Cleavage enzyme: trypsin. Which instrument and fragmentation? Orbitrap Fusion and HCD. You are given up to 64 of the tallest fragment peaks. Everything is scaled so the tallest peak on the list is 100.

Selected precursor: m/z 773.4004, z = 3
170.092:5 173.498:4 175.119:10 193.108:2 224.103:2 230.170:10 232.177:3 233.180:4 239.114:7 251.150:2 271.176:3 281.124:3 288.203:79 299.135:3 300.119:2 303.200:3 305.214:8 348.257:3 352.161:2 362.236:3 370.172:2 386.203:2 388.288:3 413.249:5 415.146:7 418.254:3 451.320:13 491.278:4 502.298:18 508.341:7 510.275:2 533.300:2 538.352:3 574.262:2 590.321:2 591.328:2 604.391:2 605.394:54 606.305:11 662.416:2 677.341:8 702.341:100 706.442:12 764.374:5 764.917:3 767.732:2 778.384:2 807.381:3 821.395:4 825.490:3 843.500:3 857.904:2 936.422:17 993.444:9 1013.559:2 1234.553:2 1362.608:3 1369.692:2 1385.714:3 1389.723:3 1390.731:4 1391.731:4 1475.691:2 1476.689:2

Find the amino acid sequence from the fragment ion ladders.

The precursor m/z of 773.4004 at charge 3+ translates to a neutral mass of 2317.179 Da.

With water plus a proton (19.018) as the starting point, the y ladder from the C-terminus reads:
y1 451.320: +432.302 = K(+304.21)
y2 508.341: +57.021 = G
y3 605.394: +97.053 = P
y4 706.442: +101.048 = T
y5 843.500: +137.058 = H
From the last y ion up to MH+: 1474.69 = a gap, not read here

b ions read from the N-terminal end; the starting point is a proton (1.007):
b1 362.236: +361.229 = G with the terminal +304.21
b2 491.278: +129.042 = E
b3 606.305: +115.027 = D
b4 677.341: +71.036 = A
b5 764.374: +87.033 = S
b6 821.395: +57.021 = G
b7 936.422: +115.027 = D
b8 993.444: +57.022 = G
b? 1234.553: +241.109 = a gap, not read here
b? 1362.608: +128.055 = Q
b? 1475.691: +113.083 = L/I

Putting the steps together: (+304.21)-GEDASGDG<241.109>QLHTPGK(+304.21). This is not a full sequence. L stands for leucine or isoleucine, which have the same mass.

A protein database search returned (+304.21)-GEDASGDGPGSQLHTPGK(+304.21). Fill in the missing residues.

PGS accounts for the 241.109 gap (calc. 241.106).
Calculated mass 2317.180 Da; observed 2317.179 Da.

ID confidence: 0.99
Matched peaks:
int. GPGS	299.135
y3 2+	303.200
tag ion	305.214
b1	362.236
int. PGSQ	370.172
int. GSQL	386.203
y5-H2O 2+	413.249
y1	451.320
b2	491.278
y2	508.341
y3	605.394
b3	606.305
b4	677.341
y4	706.442
b5	764.374
precursor-NH3 3+	767.732
b6	821.395
y5-H2O	825.490
y5	843.500
b7	936.422
b8	993.444
b11	1234.553
b12	1362.608
b13	1475.691
b13 M+1	1476.689